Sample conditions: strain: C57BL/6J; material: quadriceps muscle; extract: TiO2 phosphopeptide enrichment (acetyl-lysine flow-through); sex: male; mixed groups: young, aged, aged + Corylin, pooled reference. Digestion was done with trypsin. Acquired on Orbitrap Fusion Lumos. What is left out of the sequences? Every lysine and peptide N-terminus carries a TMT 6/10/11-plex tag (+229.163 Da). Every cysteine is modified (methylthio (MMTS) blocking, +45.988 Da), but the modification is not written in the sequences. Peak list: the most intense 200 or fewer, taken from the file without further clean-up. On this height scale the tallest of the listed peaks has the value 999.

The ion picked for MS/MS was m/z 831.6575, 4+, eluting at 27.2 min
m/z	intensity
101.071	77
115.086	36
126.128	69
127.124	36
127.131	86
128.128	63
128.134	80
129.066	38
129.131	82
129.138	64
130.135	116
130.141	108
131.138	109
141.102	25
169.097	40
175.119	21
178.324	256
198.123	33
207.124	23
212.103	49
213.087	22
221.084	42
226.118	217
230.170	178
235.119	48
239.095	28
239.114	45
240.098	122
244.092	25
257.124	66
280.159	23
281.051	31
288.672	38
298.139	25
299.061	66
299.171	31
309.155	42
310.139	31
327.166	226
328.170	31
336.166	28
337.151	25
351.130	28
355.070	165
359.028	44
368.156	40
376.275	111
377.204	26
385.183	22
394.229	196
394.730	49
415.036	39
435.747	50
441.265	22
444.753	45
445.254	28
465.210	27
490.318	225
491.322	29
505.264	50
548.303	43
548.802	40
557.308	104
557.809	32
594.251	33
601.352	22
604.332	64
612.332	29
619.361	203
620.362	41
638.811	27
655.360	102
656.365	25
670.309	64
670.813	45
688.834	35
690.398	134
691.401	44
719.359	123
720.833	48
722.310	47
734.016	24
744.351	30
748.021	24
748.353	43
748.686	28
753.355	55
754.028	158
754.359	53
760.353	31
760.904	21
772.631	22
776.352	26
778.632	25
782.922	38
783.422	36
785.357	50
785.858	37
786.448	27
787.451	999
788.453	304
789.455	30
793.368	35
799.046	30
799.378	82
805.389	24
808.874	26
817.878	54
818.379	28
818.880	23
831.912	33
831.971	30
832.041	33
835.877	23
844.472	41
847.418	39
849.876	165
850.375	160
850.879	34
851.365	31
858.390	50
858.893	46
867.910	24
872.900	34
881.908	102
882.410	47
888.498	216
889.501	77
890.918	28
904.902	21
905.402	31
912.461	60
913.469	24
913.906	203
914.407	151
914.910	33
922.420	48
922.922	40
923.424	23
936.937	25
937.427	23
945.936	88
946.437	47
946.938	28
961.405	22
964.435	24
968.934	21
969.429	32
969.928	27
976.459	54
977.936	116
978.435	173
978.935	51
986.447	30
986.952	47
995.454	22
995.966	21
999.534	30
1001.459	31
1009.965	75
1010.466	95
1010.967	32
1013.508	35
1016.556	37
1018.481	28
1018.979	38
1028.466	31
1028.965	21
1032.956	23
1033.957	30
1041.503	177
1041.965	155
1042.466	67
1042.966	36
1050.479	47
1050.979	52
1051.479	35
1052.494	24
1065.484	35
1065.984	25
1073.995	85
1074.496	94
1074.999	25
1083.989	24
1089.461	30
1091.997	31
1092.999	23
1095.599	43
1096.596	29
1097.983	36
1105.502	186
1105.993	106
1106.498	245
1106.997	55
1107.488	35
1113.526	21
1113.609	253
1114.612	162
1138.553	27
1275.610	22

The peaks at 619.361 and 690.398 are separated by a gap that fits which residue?
The gap amounts to 71.037; the matching residue is alanine (A) at residue mass 71.037.

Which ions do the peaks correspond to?
101.071 imm Q, 126.128 tag reporter, 127.124 tag reporter, 127.131 tag reporter, 128.128 tag reporter, 128.134 tag reporter, 129.131 tag reporter, 129.138 tag reporter, 130.135 tag reporter, 130.141 tag reporter, 131.138 tag reporter, 141.102 PA-CO internal, 169.097 PA internal, 198.123 QP-CO internal, 207.124 PH-CO internal, 226.118 QP internal, 230.170 tag ion, 235.119 PH internal, 239.114 HT internal, 244.092 DQ internal, 257.124 QQ internal, 298.139 PAE internal, 309.155 PQT-H2O internal, 327.166 PQT internal, 328.170 PQT internal isotope, 336.166 PHT internal, 368.156 HTE internal, 376.275 y1+, 377.204 b1+, 385.183 QQQ internal, 394.229 y5++, 394.730 y5++ isotope, 435.747 y6-H2O++, 441.265 b2-CH4SO+, 444.753 y6++, 445.254 y6++ isotope, 465.210 EPHT internal, 490.318 y2+, 491.322 y2+ isotope, 505.264 b2+, 548.303 y8-H2O++, 548.802 y8-H2O++ isotope, 557.308 y8++, 557.809 y8++ isotope, 594.251 PHTEE internal, 601.352 y3-H2O+, 604.332 b3+, 612.332 y9-H2O++, 619.361 y3+, 620.362 y3+ isotope, 655.360 b4-CH4SO+, 656.365 b4-CH4SO+ isotope, 670.309 b9++, 670.813 b9++ isotope, 690.398 y4+, 691.401 y4+ isotope, 719.359 b4+, 720.833 b10++, 722.310 PHTEEQ internal, 776.352 b11-H2O++, 783.422 b5-CH4SO+, 785.357 b11++, 785.858 b11++ isotope, 787.451 y5+, 788.453 y5+ isotope, 789.455 y5+ 2nd isotope, 847.418 b5+, 849.876 b12++, 850.375 b12++ isotope, 850.879 b12++ 2nd isotope, 888.498 y6+, 889.501 y6+ isotope, 904.902 b13-H2O++, 905.402 b13-H2O++ isotope, 912.461 b6-CH4SO+, 913.469 b6-CH4SO+ isotope, 913.906 b13++, 914.407 b13++ isotope, 914.910 b13++ 2nd isotope, 968.934 b14-H2O++, 969.429 b14-NH3++, 969.928 b14-NH3++ isotope, 976.459 b6+, 977.936 b14++, 978.435 b14++ isotope, 978.935 b14++ 2nd isotope, 999.534 y7-NH3+, 1016.556 y7+, 1032.956 b15-H2O++, 1041.503 b7-CH4SO+, 1041.965 b15++, 1042.466 b15++ isotope, 1042.966 b15++ 2nd isotope, 1095.599 y8-H2O+, 1096.596 y8-H2O+ isotope, 1105.502 b7+, 1106.498 b7+ isotope, 1113.609 y8+, 1114.612 y8+ isotope, 1138.553 b8-CH4SO+, 1275.610 b9-CH4SO+

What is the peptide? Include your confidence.
M(+15.99)QVDQEEPHTEEQQQQPQTPAENK - 0.90

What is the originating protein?
Heat shock 70 kDa protein 4 (Hspa4, Q61316), residues 522 to 545.

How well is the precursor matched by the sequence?
The deviation from the calculated m/z of 831.6517 is +7.0 ppm.

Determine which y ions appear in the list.
y1, y2, y3, y4, y5, y6, y7 and y8.